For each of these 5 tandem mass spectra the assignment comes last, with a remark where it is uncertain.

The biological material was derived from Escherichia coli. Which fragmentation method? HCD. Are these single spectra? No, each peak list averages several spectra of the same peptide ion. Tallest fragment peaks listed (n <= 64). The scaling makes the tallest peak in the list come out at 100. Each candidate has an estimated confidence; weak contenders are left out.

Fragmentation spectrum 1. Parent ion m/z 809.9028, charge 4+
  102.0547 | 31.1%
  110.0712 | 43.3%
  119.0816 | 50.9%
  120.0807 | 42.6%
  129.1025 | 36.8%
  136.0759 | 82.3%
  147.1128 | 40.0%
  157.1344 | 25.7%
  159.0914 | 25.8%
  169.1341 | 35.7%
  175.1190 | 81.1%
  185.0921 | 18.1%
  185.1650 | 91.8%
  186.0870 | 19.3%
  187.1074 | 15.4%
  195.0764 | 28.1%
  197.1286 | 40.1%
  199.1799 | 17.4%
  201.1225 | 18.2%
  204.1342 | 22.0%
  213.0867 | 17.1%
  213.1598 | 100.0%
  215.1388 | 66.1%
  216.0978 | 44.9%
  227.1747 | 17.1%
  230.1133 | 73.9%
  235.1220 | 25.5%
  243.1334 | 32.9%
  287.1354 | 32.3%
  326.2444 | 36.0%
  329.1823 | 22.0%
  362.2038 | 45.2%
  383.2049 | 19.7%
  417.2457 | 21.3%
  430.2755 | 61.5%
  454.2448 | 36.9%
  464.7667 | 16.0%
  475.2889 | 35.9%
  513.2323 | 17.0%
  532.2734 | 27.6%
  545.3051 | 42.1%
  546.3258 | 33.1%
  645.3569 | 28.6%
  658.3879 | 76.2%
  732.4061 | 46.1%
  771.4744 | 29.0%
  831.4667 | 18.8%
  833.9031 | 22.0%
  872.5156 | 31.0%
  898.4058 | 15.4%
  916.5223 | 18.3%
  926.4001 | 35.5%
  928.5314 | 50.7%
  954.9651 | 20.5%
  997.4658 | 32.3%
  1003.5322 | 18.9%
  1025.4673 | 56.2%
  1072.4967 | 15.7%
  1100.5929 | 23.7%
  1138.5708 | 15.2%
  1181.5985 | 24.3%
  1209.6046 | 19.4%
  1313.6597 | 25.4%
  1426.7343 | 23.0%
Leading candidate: ELLT[+27.9949]QM[+15.9949]GHLYGHVADELANPSSAILDIER
Posterior probability: 0.70
Also possible: [+27.9949]-ELLTQM[+15.9949]GHLYGHVADELANPSSAILDIER (0.15)
The fragments leave the site open.
Labelled peaks (first sequence):
  102.0547 | 31.1% <a1>
  110.0712 | 43.3% <H immonium>
  119.0816 | 50.9% <unassigned>
  120.0807 | 42.6% <unassigned>
  129.1025 | 36.8% <unassigned>
  136.0759 | 82.3% <Y immonium>
  147.1128 | 40.0% <unassigned>
  157.1344 | 25.7% <unassigned>
  159.0914 | 25.8% <unassigned>
  169.1341 | 35.7% <unassigned>
  175.1190 | 81.1% <y1>
  185.0921 | 18.1% <unassigned>
  185.1650 | 91.8% <unassigned>
  186.0870 | 19.3% <unassigned>
  187.1074 | 15.4% <unassigned>
  195.0764 | 28.1% <unassigned>
  197.1286 | 40.1% <unassigned>
  199.1799 | 17.4% <unassigned>
  201.1225 | 18.2% <unassigned>
  204.1342 | 22.0% <unassigned>
  213.0867 | 17.1% <unassigned>
  213.1598 | 100.0% <unassigned>
  215.1388 | 66.1% <a2>
  216.0978 | 44.9% <unassigned>
  227.1747 | 17.1% <unassigned>
  230.1133 | 73.9% <unassigned>
  235.1220 | 25.5% <unassigned>
  243.1334 | 32.9% <b2>
  287.1354 | 32.3% <y2-NH3>
  326.2444 | 36.0% <unassigned>
  329.1823 | 22.0% <unassigned>
  362.2038 | 45.2% <unassigned>
  383.2049 | 19.7% <unassigned>
  417.2457 | 21.3% <y3>
  430.2755 | 61.5% <unassigned>
  454.2448 | 36.9% <unassigned>
  464.7667 | 16.0% <unassigned>
  475.2889 | 35.9% <unassigned>
  513.2323 | 17.0% <unassigned>
  532.2734 | 27.6% <y4>
  545.3051 | 42.1% <unassigned>
  546.3258 | 33.1% <unassigned>
  645.3569 | 28.6% <y5>
  658.3879 | 76.2% <unassigned>
  732.4061 | 46.1% <unassigned>
  771.4744 | 29.0% <unassigned>
  831.4667 | 18.8% <unassigned>
  833.9031 | 22.0% <unassigned>
  872.5156 | 31.0% <unassigned>
  898.4058 | 15.4% <unassigned>
  916.5223 | 18.3% <unassigned>
  926.4001 | 35.5% <unassigned>
  928.5314 | 50.7% <unassigned>
  954.9651 | 20.5% <unassigned>
  997.4658 | 32.3% <unassigned>
  1003.5322 | 18.9% <y9>
  1025.4673 | 56.2% <unassigned>
  1072.4967 | 15.7% <unassigned>
  1100.5929 | 23.7% <y10>
  1138.5708 | 15.2% <unassigned>
  1181.5985 | 24.3% <unassigned>
  1209.6046 | 19.4% <unassigned>
  1313.6597 | 25.4% <unassigned>
  1426.7343 | 23.0% <unassigned>

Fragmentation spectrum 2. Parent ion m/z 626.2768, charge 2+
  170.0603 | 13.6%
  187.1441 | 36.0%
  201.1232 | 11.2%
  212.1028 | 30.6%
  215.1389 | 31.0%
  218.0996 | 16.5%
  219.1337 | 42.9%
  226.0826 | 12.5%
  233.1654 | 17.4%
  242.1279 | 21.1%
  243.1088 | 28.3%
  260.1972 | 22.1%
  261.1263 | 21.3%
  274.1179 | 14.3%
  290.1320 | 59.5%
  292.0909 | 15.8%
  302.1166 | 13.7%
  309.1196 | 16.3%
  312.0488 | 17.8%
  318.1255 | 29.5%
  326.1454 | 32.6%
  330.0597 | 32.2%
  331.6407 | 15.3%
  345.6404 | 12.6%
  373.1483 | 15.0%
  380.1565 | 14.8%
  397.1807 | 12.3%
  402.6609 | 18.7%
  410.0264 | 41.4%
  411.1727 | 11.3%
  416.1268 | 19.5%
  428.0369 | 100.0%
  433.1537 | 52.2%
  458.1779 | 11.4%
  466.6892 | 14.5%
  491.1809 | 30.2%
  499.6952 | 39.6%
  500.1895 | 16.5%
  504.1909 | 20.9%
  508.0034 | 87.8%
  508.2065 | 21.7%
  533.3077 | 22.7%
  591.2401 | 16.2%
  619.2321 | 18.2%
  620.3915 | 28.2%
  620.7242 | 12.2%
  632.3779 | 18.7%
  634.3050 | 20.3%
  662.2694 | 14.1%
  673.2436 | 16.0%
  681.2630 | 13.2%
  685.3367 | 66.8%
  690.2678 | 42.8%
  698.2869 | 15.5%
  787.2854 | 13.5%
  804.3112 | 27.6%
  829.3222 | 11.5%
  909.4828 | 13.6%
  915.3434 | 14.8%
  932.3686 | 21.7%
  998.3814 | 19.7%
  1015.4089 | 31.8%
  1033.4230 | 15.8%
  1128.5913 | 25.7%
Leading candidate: WMDWANQTLS
Posterior probability: 0.99
Modified residues: none
Formula: C56H78N14O17S
Calculated mass: 1250.5390 Da
Protein match: Glutathione S-transferase GstB (gstB, P0ACA7)
Location: 98-107
Taxon: Escherichia coli
Residues the ladder does not order: W1-M2, L9-S10
Labelled peaks:
  170.0603 | 13.6% <unassigned>
  187.1441 | 36.0% <unassigned>
  201.1232 | 11.2% <y2-H2O>
  212.1028 | 30.6% <unassigned>
  215.1389 | 31.0% <unassigned>
  218.0996 | 16.5% <unassigned>
  219.1337 | 42.9% <y2>
  226.0826 | 12.5% <unassigned>
  233.1654 | 17.4% <unassigned>
  242.1279 | 21.1% <unassigned>
  243.1088 | 28.3% <unassigned>
  260.1972 | 22.1% <unassigned>
  261.1263 | 21.3% <unassigned>
  274.1179 | 14.3% <unassigned>
  290.1320 | 59.5% <a2>
  292.0909 | 15.8% <unassigned>
  302.1166 | 13.7% <unassigned>
  309.1196 | 16.3% <unassigned>
  312.0488 | 17.8% <unassigned>
  318.1255 | 29.5% <b2>
  326.1454 | 32.6% <unassigned>
  330.0597 | 32.2% <unassigned>
  331.6407 | 15.3% <unassigned>
  345.6404 | 12.6% <unassigned>
  373.1483 | 15.0% <DWA internal>
  380.1565 | 14.8% <unassigned>
  397.1807 | 12.3% <unassigned>
  402.6609 | 18.7% <unassigned>
  410.0264 | 41.4% <unassigned>
  411.1727 | 11.3% <unassigned>
  416.1268 | 19.5% <unassigned>
  428.0369 | 100.0% <unassigned>
  433.1537 | 52.2% <b3>
  458.1779 | 11.4% <unassigned>
  466.6892 | 14.5% <unassigned>
  491.1809 | 30.2% <unassigned>
  499.6952 | 39.6% <unassigned>
  500.1895 | 16.5% <unassigned>
  504.1909 | 20.9% <MDWA internal>
  508.0034 | 87.8% <unassigned>
  508.2065 | 21.7% <unassigned>
  533.3077 | 22.7% <unassigned>
  591.2401 | 16.2% <a4>
  619.2321 | 18.2% <b4>
  620.3915 | 28.2% <unassigned>
  620.7242 | 12.2% <unassigned>
  632.3779 | 18.7% <unassigned>
  634.3050 | 20.3% <unassigned>
  662.2694 | 14.1% <a5>
  673.2436 | 16.0% <unassigned>
  681.2630 | 13.2% <unassigned>
  685.3367 | 66.8% <unassigned>
  690.2678 | 42.8% <b5>
  698.2869 | 15.5% <unassigned>
  787.2854 | 13.5% <b6-NH3>
  804.3112 | 27.6% <b6>
  829.3222 | 11.5% <unassigned>
  909.4828 | 13.6% <unassigned>
  915.3434 | 14.8% <b7-NH3>
  932.3686 | 21.7% <b7>
  998.3814 | 19.7% <unassigned>
  1015.4089 | 31.8% <b8-H2O>
  1033.4230 | 15.8% <b8>
  1128.5913 | 25.7% <unassigned>

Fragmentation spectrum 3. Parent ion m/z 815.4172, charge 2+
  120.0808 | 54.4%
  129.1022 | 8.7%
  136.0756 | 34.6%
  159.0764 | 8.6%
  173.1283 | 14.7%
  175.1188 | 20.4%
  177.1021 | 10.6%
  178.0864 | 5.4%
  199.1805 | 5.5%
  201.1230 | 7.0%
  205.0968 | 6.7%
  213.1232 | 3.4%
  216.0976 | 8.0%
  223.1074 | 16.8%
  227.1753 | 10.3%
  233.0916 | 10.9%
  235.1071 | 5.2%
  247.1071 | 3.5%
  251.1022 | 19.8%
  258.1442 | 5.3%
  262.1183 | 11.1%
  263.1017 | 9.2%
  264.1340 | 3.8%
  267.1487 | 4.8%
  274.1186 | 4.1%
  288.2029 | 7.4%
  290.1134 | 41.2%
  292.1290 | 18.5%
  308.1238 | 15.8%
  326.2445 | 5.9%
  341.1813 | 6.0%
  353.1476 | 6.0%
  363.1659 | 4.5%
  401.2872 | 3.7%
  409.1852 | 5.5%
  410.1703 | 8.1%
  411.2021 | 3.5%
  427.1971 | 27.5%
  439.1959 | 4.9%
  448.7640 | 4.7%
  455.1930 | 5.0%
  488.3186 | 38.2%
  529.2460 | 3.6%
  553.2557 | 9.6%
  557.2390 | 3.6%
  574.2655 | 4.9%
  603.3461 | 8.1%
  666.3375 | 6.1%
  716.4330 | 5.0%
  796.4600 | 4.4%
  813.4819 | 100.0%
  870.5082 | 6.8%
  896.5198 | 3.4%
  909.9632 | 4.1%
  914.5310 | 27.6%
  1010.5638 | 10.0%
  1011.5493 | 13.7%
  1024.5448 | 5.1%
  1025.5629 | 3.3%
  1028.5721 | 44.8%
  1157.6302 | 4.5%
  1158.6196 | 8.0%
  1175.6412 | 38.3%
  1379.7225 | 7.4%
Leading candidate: YSGFFNTPLDSILR
Posterior probability: 0.99
Modified residues: none
Formula: C76H112N18O22
Calculated mass: 1628.8199 Da
Protein match: Ureidoacrylate amidohydrolase RutB (rutB, P75897)
Location: 136-149
Taxon: Escherichia coli
Residues the ladder does not order: Y1-S2
Labelled peaks:
  120.0808 | 54.4% <F immonium>
  129.1022 | 8.7% <unassigned>
  136.0756 | 34.6% <Y immonium>
  159.0764 | 8.6% <unassigned>
  173.1283 | 14.7% <SI-CO internal>
  175.1188 | 20.4% <y1>
  177.1021 | 10.6% <GF-CO internal>
  178.0864 | 5.4% <unassigned>
  199.1805 | 5.5% <IL-CO internal>
  201.1230 | 7.0% <SI internal>
  205.0968 | 6.7% <GF internal>
  213.1232 | 3.4% <unassigned>
  216.0976 | 8.0% <NT internal>
  223.1074 | 16.8% <a2>
  227.1753 | 10.3% <IL internal>
  233.0916 | 10.9% <b2-H2O>
  235.1071 | 5.2% <unassigned>
  247.1071 | 3.5% <unassigned>
  251.1022 | 19.8% <b2>
  258.1442 | 5.3% <unassigned>
  262.1183 | 11.1% <FN internal>
  263.1017 | 9.2% <unassigned>
  264.1340 | 3.8% <unassigned>
  267.1487 | 4.8% <unassigned>
  274.1186 | 4.1% <SGF-H2O internal>
  288.2029 | 7.4% <y2>
  290.1134 | 41.2% <b3-H2O>
  292.1290 | 18.5% <SGF internal>
  308.1238 | 15.8% <b3>
  326.2445 | 5.9% <unassigned>
  341.1813 | 6.0% <unassigned>
  353.1476 | 6.0% <unassigned>
  363.1659 | 4.5% <FNT internal>
  401.2872 | 3.7% <y3>
  409.1852 | 5.5% <FFN internal>
  410.1703 | 8.1% <unassigned>
  411.2021 | 3.5% <unassigned>
  427.1971 | 27.5% <a4>
  439.1959 | 4.9% <SGFF internal>
  448.7640 | 4.7% <y8-H2O++>
  455.1930 | 5.0% <b4>
  488.3186 | 38.2% <y4>
  529.2460 | 3.6% <unassigned>
  553.2557 | 9.6% <unassigned>
  557.2390 | 3.6% <unassigned>
  574.2655 | 4.9% <unassigned>
  603.3461 | 8.1% <y5>
  666.3375 | 6.1% <unassigned>
  716.4330 | 5.0% <y6>
  796.4600 | 4.4% <y7-NH3>
  813.4819 | 100.0% <y7>
  870.5082 | 6.8% <unassigned>
  896.5198 | 3.4% <y8-H2O>
  909.9632 | 4.1% <unassigned>
  914.5310 | 27.6% <y8>
  1010.5638 | 10.0% <y9-H2O>
  1011.5493 | 13.7% <y9-NH3>
  1024.5448 | 5.1% <unassigned>
  1025.5629 | 3.3% <unassigned>
  1028.5721 | 44.8% <y9>
  1157.6302 | 4.5% <y10-H2O>
  1158.6196 | 8.0% <y10-NH3>
  1175.6412 | 38.3% <y10>
  1379.7225 | 7.4% <y12>

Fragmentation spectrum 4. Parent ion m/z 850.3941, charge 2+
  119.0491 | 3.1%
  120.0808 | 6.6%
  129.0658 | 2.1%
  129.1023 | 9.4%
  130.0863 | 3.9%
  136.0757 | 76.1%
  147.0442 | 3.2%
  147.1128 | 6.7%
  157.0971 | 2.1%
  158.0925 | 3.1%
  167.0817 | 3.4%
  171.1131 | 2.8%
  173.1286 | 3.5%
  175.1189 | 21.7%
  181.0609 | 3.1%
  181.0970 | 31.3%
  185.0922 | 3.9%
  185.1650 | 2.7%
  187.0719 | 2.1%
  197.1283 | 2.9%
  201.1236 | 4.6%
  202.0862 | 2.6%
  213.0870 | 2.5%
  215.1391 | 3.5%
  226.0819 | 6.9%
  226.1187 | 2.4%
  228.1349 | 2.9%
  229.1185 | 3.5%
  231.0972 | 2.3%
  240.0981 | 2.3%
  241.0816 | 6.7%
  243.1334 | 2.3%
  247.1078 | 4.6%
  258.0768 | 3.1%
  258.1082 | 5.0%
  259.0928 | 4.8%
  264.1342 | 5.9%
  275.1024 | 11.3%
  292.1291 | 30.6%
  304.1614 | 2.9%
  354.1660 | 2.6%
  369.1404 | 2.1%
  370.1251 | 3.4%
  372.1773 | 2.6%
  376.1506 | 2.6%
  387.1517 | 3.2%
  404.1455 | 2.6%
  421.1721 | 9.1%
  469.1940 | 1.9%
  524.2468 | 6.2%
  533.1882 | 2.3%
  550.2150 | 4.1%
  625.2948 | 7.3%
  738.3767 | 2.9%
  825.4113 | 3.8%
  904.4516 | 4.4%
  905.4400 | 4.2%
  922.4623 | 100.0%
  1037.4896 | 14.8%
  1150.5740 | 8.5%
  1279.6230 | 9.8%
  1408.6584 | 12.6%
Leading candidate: YQEELDPSLTGYER
Posterior probability: 0.99
Modified residues: none
Formula: C74H110N18O28
Calculated mass: 1698.7737 Da
Protein match: Phosphoenolpyruvate carboxykinase (ATP) (pckA, P22259)
Location: 33-46
Taxon: Escherichia coli
Residues the ladder does not order: Y1-Q2, G11-Y12
Labelled peaks:
  119.0491 | 3.1% <unassigned>
  120.0808 | 6.6% <unassigned>
  129.0658 | 2.1% <unassigned>
  129.1023 | 9.4% <unassigned>
  130.0863 | 3.9% <unassigned>
  136.0757 | 76.1% <Y immonium>
  147.0442 | 3.2% <unassigned>
  147.1128 | 6.7% <unassigned>
  157.0971 | 2.1% <PS-CO internal>
  158.0925 | 3.1% <y1-NH3>
  167.0817 | 3.4% <PS-H2O internal>
  171.1131 | 2.8% <unassigned>
  173.1286 | 3.5% <SL-CO internal>
  175.1189 | 21.7% <y1>
  181.0609 | 3.1% <unassigned>
  181.0970 | 31.3% <unassigned>
  185.0922 | 3.9% <PS internal>
  185.1650 | 2.7% <unassigned>
  187.0719 | 2.1% <unassigned>
  197.1283 | 2.9% <LT-H2O internal>
  201.1236 | 4.6% <SL internal>
  202.0862 | 2.6% <unassigned>
  213.0870 | 2.5% <DP internal>
  215.1391 | 3.5% <LT internal>
  226.0819 | 6.9% <unassigned>
  226.1187 | 2.4% <unassigned>
  228.1349 | 2.9% <unassigned>
  229.1185 | 3.5% <LD internal>
  231.0972 | 2.3% <EE-CO internal>
  240.0981 | 2.3% <QE-H2O internal>
  241.0816 | 6.7% <EE-H2O internal>
  243.1334 | 2.3% <EL internal>
  247.1078 | 4.6% <unassigned>
  258.0768 | 3.1% <unassigned>
  258.1082 | 5.0% <QE internal>
  259.0928 | 4.8% <EE internal>
  264.1342 | 5.9% <a2>
  275.1024 | 11.3% <b2-NH3>
  292.1291 | 30.6% <b2>
  304.1614 | 2.9% <y2>
  354.1660 | 2.6% <EEL-H2O internal>
  369.1404 | 2.1% <QEE-H2O internal>
  370.1251 | 3.4% <unassigned>
  372.1773 | 2.6% <EEL internal>
  376.1506 | 2.6% <unassigned>
  387.1517 | 3.2% <QEE internal>
  404.1455 | 2.6% <b3-NH3>
  421.1721 | 9.1% <b3>
  469.1940 | 1.9% <unassigned>
  524.2468 | 6.2% <y4>
  533.1882 | 2.3% <b4-NH3>
  550.2150 | 4.1% <b4>
  625.2948 | 7.3% <y5>
  738.3767 | 2.9% <y6>
  825.4113 | 3.8% <y7>
  904.4516 | 4.4% <y8-H2O>
  905.4400 | 4.2% <y8-NH3>
  922.4623 | 100.0% <y8>
  1037.4896 | 14.8% <y9>
  1150.5740 | 8.5% <y10>
  1279.6230 | 9.8% <y11>
  1408.6584 | 12.6% <y12>

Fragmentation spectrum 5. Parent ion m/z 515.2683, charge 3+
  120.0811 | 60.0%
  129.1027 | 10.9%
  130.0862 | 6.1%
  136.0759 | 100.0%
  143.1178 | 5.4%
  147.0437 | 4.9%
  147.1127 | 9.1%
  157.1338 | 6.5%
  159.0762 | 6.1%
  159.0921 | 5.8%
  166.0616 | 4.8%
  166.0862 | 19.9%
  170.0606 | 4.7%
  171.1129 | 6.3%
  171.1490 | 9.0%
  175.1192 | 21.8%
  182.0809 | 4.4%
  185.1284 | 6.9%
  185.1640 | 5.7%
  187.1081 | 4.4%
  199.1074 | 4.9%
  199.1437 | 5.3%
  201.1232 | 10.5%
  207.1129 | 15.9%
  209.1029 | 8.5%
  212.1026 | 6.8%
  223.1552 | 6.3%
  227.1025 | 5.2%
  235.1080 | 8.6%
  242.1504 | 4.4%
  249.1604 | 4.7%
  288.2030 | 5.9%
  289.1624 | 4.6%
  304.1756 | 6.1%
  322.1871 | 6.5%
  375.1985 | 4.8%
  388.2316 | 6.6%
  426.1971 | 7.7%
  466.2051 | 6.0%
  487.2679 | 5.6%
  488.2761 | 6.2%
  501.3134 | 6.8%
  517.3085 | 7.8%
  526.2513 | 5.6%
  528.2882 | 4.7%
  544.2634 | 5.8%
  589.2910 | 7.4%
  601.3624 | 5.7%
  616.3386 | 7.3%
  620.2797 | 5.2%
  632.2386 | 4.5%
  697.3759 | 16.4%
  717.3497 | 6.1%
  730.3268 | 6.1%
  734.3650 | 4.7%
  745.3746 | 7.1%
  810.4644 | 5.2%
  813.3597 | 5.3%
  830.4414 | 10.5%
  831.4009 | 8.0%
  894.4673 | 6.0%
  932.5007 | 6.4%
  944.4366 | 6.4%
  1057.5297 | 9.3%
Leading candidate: YAAHTADTLLHLAF
Posterior probability: 0.90
Modified residues: none
Formula: C72H106N18O20
Calculated mass: 1542.7831 Da
Residues the ladder does not order: Y1-A2, A3-D7, T8-L9, H11-A13
Labelled peaks:
  120.0811 | 60.0% <F immonium>
  129.1027 | 10.9% <unassigned>
  130.0862 | 6.1% <unassigned>
  136.0759 | 100.0% <Y immonium>
  143.1178 | 5.4% <unassigned>
  147.0437 | 4.9% <unassigned>
  147.1127 | 9.1% <unassigned>
  157.1338 | 6.5% <LA-CO internal>
  159.0762 | 6.1% <unassigned>
  159.0921 | 5.8% <unassigned>
  166.0616 | 4.8% <unassigned>
  166.0862 | 19.9% <y1>
  170.0606 | 4.7% <unassigned>
  171.1129 | 6.3% <unassigned>
  171.1490 | 9.0% <unassigned>
  175.1192 | 21.8% <unassigned>
  182.0809 | 4.4% <unassigned>
  185.1284 | 6.9% <LA internal>
  185.1640 | 5.7% <unassigned>
  187.1081 | 4.4% <unassigned>
  199.1074 | 4.9% <unassigned>
  199.1437 | 5.3% <unassigned>
  201.1232 | 10.5% <unassigned>
  207.1129 | 15.9% <a2>
  209.1029 | 8.5% <AH internal>
  212.1026 | 6.8% <unassigned>
  223.1552 | 6.3% <unassigned>
  227.1025 | 5.2% <unassigned>
  235.1080 | 8.6% <b2>
  242.1504 | 4.4% <unassigned>
  249.1604 | 4.7% <unassigned>
  288.2030 | 5.9% <unassigned>
  289.1624 | 4.6% <unassigned>
  304.1756 | 6.1% <unassigned>
  322.1871 | 6.5% <HLA internal>
  375.1985 | 4.8% <unassigned>
  388.2316 | 6.6% <unassigned>
  426.1971 | 7.7% <unassigned>
  466.2051 | 6.0% <unassigned>
  487.2679 | 5.6% <y4>
  488.2761 | 6.2% <unassigned>
  501.3134 | 6.8% <unassigned>
  517.3085 | 7.8% <unassigned>
  526.2513 | 5.6% <b5-H2O>
  528.2882 | 4.7% <unassigned>
  544.2634 | 5.8% <unassigned>
  589.2910 | 7.4% <unassigned>
  601.3624 | 5.7% <unassigned>
  616.3386 | 7.3% <unassigned>
  620.2797 | 5.2% <unassigned>
  632.2386 | 4.5% <unassigned>
  697.3759 | 16.4% <unassigned>
  717.3497 | 6.1% <unassigned>
  730.3268 | 6.1% <b7>
  734.3650 | 4.7% <unassigned>
  745.3746 | 7.1% <unassigned>
  810.4644 | 5.2% <unassigned>
  813.3597 | 5.3% <b8-H2O>
  830.4414 | 10.5% <unassigned>
  831.4009 | 8.0% <unassigned>
  894.4673 | 6.0% <unassigned>
  932.5007 | 6.4% <unassigned>
  944.4366 | 6.4% <b9>
  1057.5297 | 9.3% <b10>